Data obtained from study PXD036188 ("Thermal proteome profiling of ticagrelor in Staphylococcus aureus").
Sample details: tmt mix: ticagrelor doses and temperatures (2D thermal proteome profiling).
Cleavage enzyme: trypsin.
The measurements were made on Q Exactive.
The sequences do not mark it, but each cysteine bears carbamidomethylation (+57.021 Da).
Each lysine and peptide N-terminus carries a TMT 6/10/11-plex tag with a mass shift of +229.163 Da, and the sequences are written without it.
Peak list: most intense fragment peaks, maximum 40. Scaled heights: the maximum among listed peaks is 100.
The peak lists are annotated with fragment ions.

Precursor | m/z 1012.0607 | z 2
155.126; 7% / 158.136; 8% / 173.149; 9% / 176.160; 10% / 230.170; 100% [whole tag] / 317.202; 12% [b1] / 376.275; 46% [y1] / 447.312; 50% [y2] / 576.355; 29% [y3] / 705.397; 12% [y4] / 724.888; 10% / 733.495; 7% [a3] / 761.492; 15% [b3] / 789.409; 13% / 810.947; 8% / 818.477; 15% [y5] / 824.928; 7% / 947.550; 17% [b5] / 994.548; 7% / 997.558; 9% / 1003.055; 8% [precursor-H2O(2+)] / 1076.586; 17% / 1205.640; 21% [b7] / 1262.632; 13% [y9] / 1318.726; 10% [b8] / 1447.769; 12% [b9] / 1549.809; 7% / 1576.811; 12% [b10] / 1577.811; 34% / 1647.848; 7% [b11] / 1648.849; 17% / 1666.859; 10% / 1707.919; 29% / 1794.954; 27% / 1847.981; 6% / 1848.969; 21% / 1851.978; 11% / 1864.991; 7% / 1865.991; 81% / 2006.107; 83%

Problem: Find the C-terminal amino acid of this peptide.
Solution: Lysine, i.e. K.

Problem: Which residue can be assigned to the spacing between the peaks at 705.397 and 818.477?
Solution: That is a gap of 113.080, so it matches leucine or isoleucine (L/I) (residue mass 113.084).

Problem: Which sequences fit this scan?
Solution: SSKGEEELEEAK
How sure: near certain